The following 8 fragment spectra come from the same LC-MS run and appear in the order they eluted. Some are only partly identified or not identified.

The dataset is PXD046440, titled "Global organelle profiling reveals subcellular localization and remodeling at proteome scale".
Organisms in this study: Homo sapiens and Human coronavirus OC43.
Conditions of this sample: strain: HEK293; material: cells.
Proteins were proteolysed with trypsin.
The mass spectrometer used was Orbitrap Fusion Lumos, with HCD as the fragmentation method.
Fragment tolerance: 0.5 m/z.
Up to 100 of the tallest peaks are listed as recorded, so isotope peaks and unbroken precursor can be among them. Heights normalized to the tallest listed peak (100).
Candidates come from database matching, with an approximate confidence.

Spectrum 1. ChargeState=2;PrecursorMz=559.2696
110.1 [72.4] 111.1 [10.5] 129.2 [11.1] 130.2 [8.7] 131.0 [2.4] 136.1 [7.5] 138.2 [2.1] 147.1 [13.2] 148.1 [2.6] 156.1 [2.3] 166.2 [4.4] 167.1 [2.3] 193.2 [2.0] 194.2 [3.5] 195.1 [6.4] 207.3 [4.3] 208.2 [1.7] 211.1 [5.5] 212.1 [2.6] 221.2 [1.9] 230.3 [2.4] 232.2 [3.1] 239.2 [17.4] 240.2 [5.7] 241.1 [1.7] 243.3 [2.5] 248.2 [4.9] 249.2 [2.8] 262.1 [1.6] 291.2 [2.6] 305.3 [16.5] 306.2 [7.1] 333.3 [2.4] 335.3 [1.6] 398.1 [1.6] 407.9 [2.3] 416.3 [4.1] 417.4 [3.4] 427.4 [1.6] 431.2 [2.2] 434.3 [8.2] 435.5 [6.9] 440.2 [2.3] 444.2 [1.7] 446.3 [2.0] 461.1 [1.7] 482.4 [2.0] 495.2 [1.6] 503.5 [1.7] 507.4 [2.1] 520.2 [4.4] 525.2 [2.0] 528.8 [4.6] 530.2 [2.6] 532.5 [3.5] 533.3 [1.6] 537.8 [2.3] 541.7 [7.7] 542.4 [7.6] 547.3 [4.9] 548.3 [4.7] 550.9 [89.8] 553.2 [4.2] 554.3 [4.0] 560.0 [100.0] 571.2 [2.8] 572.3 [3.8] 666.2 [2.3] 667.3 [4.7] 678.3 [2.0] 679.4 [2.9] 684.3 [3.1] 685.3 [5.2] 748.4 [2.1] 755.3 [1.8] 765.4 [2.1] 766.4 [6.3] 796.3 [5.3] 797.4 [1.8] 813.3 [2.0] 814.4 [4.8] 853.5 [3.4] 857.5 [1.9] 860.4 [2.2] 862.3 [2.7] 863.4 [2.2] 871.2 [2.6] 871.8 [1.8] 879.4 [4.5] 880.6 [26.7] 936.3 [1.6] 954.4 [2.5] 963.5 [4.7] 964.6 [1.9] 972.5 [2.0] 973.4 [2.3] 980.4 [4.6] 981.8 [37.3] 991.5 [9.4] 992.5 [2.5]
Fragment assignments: y1 at 147.1, y2 at 248.2, y3 at 305.3, y4 at 434.3, y5 at 547.3, y6 at 678.3, y7 at 765.4, y8 at 879.4, b2 at 239.2, b4 at 440.2, b5 at 571.2, b6 at 684.3, y1-18 at 129.2, y7-17 at 748.4, y9-17 at 963.5, b2-18 at 221.2, b5-18 at 553.2, b6-17 at 667.3, b7-17 at 796.3, b8-17 at 853.5, b9-17 at 954.4, a2 at 211.1, b7-17+i at 797.4, y9-17+i at 964.6
Candidate: HTNSMLEGTK
Confidence: confident
Chemical formula: C45H76N14O17S
Monoisotopic mass: 1116.5234 Da

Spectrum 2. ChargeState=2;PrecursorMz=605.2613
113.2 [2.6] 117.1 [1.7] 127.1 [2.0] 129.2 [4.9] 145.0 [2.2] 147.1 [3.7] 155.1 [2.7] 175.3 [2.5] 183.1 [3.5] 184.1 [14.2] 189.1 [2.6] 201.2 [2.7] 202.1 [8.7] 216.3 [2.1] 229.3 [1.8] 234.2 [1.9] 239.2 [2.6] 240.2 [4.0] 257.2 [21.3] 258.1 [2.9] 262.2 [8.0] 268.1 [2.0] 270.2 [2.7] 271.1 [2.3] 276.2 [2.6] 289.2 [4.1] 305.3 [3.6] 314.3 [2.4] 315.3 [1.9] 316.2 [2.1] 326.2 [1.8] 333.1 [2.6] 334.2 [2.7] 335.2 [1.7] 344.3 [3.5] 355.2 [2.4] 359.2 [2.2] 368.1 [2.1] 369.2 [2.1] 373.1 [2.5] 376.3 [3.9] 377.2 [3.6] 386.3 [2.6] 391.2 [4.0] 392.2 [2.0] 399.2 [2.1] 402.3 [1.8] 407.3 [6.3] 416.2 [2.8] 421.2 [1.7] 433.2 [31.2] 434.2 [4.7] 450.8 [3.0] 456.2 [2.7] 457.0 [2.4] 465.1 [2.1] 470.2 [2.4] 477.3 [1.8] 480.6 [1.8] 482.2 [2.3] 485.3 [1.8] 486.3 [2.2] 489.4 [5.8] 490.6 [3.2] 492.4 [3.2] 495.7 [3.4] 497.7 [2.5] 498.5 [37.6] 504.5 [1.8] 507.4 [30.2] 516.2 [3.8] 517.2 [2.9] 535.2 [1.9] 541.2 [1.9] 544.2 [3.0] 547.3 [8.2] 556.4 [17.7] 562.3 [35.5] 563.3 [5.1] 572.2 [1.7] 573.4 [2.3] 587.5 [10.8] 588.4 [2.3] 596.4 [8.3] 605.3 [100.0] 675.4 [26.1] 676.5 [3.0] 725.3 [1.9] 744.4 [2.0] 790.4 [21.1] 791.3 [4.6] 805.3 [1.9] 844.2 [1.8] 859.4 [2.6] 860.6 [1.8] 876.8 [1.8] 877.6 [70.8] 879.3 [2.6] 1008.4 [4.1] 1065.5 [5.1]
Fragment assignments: y3 at 289.2, y4 at 376.3, y5 at 433.2, y6 at 562.3, y7 at 675.4, y8 at 790.4, y9 at 877.6, y10 at 1008.4, y11 at 1065.5, b2 at 145.0, b3 at 202.1, b4 at 333.1, b6 at 535.2, y4-17 at 359.2, y5-17 at 416.2, y9-18 at 859.4, b2-18 at 127.1, b3-18 at 184.1, b5-18 at 402.3, a2 at 117.1, precursor-18^2 at 596.4, y5+i at 434.2, y6+i at 563.3, y7+i at 676.5, y8+i at 791.3, y9-18+i at 860.6
Candidate: GSGMSDLEGSGGR
Confidence: confident
Chemical formula: C45H76N16O21S
Monoisotopic mass: 1208.5092 Da

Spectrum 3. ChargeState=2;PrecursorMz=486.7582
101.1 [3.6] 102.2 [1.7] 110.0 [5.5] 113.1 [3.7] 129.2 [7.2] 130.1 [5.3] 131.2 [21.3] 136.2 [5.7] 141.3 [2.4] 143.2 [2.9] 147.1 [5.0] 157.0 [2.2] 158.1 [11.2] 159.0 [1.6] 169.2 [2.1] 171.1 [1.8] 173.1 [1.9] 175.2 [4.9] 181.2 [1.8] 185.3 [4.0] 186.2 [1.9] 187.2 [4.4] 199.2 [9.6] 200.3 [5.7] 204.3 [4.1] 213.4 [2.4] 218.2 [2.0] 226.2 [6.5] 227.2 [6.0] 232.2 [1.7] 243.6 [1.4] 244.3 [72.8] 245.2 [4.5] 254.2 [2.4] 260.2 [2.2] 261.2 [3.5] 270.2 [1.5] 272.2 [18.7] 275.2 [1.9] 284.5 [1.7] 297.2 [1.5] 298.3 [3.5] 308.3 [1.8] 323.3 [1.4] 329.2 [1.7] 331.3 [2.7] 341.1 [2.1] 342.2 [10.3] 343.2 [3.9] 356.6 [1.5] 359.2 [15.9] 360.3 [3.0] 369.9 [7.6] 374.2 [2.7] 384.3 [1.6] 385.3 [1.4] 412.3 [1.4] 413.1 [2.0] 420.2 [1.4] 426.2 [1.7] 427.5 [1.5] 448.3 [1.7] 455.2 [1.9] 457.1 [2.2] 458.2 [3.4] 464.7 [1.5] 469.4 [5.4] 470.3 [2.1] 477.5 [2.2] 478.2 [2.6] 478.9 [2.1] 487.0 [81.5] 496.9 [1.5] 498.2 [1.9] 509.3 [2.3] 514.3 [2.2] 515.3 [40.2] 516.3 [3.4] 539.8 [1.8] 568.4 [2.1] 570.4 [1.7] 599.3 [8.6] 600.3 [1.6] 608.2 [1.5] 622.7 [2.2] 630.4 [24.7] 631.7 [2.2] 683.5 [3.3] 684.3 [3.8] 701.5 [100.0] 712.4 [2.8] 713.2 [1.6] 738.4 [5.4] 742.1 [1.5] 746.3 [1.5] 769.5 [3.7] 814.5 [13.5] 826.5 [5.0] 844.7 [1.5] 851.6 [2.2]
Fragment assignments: y1 at 147.1, y2 at 244.3, b5 at 515.3, y1-18 at 129.2, y2-18 at 226.2, y3-17 at 342.2, b7-17 at 712.4, a3 at 260.2, y3 or b4 at 359.2, b5+i at 516.3, b7-17+i at 713.2
Candidate: EASARVDPK
Confidence: leaning
Next best: GLTWDPVGK [doubtful]

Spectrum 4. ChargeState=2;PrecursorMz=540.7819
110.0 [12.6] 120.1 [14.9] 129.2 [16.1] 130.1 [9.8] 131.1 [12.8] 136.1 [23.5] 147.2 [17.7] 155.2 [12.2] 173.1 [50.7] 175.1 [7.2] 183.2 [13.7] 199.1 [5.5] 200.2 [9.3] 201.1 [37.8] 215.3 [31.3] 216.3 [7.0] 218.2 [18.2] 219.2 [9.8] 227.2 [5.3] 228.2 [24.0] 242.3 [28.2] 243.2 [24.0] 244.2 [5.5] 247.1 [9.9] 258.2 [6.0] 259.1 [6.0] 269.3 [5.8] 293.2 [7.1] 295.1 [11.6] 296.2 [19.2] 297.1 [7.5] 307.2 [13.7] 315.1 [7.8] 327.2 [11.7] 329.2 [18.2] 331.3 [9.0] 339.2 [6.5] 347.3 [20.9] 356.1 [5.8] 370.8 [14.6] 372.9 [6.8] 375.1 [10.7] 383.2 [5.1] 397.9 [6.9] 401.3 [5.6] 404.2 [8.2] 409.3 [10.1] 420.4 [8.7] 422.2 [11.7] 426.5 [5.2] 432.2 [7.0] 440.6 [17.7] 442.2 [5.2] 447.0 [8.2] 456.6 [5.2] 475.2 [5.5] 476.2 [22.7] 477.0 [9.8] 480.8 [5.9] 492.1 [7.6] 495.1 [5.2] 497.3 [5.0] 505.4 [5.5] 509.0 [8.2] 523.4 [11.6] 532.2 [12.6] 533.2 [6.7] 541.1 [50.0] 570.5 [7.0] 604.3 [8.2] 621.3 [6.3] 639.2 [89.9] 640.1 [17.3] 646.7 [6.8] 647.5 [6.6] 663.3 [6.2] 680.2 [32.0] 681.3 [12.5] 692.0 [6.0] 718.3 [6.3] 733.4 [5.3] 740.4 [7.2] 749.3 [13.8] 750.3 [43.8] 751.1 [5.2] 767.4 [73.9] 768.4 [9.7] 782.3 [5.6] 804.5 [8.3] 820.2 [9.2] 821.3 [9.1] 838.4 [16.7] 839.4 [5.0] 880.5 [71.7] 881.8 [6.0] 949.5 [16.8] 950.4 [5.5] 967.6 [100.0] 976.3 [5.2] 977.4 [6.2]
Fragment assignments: y1 at 147.2, y2 at 218.2, y3 at 347.3, y4 at 476.2, y5 at 639.2, y6 at 767.4, y7 at 880.5, y8 at 967.6, b2 at 201.1, y1-18 at 129.2, y2-18 at 200.2, y5-18 at 621.3, y8-18 at 949.5, b2-18 at 183.2, b3-18 at 296.2, a2 at 173.1, Y immonium at 136.1, y4+i at 477.0, y5+i at 640.1, y6+i at 768.4, y8-18+i at 950.4
Candidate: LSLQYEEAK
Confidence: confident
Chemical formula: C48H77N11O17
Monoisotopic mass: 1079.5499 Da

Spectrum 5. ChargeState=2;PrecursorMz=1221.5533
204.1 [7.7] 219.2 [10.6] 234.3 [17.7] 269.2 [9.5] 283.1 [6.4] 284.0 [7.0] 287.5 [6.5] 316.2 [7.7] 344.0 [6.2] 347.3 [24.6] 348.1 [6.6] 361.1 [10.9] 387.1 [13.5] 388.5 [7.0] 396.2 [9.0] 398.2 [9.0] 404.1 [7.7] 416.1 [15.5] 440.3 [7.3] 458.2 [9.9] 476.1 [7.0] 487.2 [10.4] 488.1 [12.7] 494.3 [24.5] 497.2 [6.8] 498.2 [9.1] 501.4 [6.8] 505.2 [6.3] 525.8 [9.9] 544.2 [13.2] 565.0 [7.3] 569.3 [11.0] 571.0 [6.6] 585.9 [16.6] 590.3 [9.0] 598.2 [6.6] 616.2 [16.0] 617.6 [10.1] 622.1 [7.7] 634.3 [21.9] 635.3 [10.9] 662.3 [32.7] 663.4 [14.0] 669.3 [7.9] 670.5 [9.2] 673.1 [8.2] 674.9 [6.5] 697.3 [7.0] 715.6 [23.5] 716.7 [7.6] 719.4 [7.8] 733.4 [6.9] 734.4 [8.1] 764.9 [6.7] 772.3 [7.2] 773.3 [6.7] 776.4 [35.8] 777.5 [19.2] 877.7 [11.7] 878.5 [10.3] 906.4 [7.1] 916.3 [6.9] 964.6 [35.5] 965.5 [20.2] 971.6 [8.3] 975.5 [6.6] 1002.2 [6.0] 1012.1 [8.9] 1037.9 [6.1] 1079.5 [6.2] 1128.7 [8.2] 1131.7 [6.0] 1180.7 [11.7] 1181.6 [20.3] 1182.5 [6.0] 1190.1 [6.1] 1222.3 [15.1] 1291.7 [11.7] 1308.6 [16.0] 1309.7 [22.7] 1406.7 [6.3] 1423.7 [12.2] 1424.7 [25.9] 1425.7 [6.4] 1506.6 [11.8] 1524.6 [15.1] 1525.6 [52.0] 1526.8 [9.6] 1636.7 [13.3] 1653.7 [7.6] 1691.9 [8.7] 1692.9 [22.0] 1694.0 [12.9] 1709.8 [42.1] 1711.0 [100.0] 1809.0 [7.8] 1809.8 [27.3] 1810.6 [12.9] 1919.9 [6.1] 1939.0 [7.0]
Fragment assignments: y2 at 234.3, y4 at 494.3, y6 at 662.3, y7 at 719.4, y8 at 776.4, y9 at 877.7, y10 at 964.6, y11 at 1079.5, y12 at 1180.7, y13 at 1308.6, y14 at 1423.7, y15 at 1524.6, y17 at 1709.8, y18 at 1809.0, b2 at 219.2, b4 at 404.1, b5 at 505.2, b6 at 634.3, b7 at 733.4, y14-17 at 1406.7, y15-18 at 1506.6, y19-18 at 1919.9, b4-17 at 387.1, b5-18 at 487.2, b5-17 at 488.1, b6-18 at 616.2, b8-18 at 772.3, y3 or b3 at 347.3, b6+i at 635.3, y6+i at 663.4, y8+i at 777.5, y10+i at 965.5
Candidate: AM[Oxidation]QGTEVGQTDQTDSTGGPAFLSK
Confidence: confident
Chemical formula: C100H160N28O41S
Monoisotopic mass: 2441.1016 Da

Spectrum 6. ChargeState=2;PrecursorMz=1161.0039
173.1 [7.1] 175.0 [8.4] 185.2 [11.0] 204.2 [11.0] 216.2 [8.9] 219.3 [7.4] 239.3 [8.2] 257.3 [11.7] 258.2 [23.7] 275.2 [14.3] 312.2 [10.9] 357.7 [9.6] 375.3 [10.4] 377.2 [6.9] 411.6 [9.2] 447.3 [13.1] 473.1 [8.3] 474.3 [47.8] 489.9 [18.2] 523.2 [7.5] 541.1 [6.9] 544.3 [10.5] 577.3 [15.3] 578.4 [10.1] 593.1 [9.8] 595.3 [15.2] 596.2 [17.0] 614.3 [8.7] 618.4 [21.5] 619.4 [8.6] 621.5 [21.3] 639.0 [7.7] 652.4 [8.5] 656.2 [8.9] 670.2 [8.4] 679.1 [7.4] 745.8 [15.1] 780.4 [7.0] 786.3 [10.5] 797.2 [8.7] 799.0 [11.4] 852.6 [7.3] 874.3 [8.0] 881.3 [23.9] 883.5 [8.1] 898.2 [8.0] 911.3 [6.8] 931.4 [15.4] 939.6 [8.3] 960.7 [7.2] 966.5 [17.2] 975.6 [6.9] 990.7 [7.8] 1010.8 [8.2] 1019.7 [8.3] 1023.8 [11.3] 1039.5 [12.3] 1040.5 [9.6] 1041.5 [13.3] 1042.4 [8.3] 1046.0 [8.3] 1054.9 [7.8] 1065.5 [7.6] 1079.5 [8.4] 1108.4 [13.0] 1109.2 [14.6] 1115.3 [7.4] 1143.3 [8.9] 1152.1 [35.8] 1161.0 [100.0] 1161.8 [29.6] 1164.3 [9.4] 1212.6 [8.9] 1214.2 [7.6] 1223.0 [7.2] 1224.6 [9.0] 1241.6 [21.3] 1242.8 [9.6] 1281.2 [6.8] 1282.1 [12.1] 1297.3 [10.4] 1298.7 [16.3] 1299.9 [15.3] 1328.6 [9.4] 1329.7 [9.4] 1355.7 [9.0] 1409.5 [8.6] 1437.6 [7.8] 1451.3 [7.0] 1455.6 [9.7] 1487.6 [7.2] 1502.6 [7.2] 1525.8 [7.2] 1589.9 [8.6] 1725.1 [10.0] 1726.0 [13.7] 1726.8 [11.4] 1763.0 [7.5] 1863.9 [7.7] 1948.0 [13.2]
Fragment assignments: y1 at 175.0, y3 at 377.2, y4 at 474.3, y7 at 881.3, y9 at 1039.5, y11 at 1241.6, y12 at 1328.6, b5 at 489.9, b6 at 577.3, y2-18 at 258.2, y11-17 at 1224.6, y5 or y11^2 at 621.5, precursor-18^2 at 1152.1, y9+i at 1040.5, y11+i at 1242.8, y12+i at 1329.7
Candidate: ESTDGSTNSNSSDGTFIFPTTR
Confidence: fairly confident
Chemical formula: C95H145N27O41
Monoisotopic mass: 2320.0091 Da

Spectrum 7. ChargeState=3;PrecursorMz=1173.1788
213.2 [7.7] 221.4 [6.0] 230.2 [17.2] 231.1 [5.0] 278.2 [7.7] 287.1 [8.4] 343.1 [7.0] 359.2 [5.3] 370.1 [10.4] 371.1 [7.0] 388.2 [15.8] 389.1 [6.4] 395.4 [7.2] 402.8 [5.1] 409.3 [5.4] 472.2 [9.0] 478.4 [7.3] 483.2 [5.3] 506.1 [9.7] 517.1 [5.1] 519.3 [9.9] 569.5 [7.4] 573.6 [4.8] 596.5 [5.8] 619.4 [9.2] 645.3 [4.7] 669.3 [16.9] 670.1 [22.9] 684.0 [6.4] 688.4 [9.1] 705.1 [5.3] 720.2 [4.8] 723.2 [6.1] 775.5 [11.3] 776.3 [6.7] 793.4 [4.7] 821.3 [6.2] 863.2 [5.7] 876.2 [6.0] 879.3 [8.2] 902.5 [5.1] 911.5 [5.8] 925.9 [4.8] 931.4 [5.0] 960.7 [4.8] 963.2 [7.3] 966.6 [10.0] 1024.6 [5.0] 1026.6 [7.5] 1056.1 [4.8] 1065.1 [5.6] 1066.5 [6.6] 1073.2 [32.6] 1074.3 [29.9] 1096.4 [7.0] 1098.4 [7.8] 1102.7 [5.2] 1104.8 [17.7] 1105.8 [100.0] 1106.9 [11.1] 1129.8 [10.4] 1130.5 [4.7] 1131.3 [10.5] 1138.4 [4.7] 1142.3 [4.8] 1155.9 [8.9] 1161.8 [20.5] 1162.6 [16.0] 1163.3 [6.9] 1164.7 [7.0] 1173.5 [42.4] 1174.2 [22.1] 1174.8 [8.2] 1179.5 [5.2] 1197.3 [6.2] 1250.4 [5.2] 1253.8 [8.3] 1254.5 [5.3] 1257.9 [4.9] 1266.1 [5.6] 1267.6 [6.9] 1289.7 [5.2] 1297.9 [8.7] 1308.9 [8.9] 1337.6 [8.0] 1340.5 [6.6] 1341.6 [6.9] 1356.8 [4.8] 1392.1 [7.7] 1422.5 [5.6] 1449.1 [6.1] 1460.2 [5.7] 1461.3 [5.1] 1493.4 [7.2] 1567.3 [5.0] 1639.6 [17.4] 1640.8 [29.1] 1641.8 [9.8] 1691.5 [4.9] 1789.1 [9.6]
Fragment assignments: y2 at 278.2, y4 at 519.3, y8 at 879.3, y9 at 1026.6, y12 at 1356.8, y15 at 1639.6, y20^2 at 1104.8, y21^2 at 1161.8, y23^2 at 1253.8, b2 at 230.2, b3 at 287.1, b4 at 388.2, y6-17 at 688.4, y7-17 at 775.5, b4-18 at 370.1, b7-17 at 720.2, b8-17 at 821.3, b11-17 at 1066.5, b12-17 at 1179.5, y7-17+i at 776.3
Candidate: NDGTFSDTSSAIIPSTHM[Oxidation]PDANSEFSSGEIQMK
Confidence: confident
Chemical formula: C146H225N39O58S2
Monoisotopic mass: 3516.5297 Da

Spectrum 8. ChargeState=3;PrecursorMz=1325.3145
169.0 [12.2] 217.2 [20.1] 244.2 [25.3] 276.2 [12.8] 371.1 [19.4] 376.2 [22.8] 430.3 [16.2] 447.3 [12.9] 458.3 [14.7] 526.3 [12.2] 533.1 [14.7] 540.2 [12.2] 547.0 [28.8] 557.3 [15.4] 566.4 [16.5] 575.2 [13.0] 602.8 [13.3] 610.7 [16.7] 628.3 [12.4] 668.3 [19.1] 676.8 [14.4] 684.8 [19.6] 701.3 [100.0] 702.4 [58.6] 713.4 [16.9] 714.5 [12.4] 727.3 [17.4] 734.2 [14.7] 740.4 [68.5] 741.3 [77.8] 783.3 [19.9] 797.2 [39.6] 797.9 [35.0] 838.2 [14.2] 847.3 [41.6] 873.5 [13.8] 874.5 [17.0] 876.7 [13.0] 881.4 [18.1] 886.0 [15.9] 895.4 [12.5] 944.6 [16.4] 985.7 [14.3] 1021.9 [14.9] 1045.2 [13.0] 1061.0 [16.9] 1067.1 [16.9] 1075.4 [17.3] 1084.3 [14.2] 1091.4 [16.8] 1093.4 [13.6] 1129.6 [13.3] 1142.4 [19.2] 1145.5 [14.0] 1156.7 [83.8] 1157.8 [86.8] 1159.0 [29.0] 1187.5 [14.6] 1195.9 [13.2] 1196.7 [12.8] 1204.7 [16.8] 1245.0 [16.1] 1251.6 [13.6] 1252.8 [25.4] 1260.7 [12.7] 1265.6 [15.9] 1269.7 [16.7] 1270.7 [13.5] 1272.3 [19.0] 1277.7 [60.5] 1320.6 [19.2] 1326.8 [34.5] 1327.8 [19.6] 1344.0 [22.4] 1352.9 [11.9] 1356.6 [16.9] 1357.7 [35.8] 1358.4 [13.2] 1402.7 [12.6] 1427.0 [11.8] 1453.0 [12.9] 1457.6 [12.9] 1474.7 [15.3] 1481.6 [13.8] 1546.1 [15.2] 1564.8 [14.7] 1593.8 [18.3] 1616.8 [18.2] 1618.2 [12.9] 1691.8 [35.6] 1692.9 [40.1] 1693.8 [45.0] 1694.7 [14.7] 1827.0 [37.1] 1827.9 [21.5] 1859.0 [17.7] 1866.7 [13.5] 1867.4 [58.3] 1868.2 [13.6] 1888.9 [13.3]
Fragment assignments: y2 at 276.2, y6 at 701.3, y8 at 873.5, y10 at 1156.7, y11 at 1269.7, y12 at 1356.6, y19^2 at 1093.4, y20^2 at 1142.4, b9 at 1091.4, b10 at 1204.7, b10^2 at 602.8, b12^2 at 740.4, b13^2 at 797.2, b14 at 1691.8, b16^2 at 944.6, b18^2 at 1075.4, y3-18 at 371.1, b10-17 at 1187.5, y6+i at 702.4, y11+i at 1270.7, b14+i at 1692.9
Candidate: LLDHC[Carbamidomethyl]NSNHLFQIVPVTC[Carbamidomethyl]PIC[Carbamidomethyl]VSLPWGDPSQITR
Confidence: fairly confident
Chemical formula: C175H273N49O51S3
Monoisotopic mass: 3972.9437 Da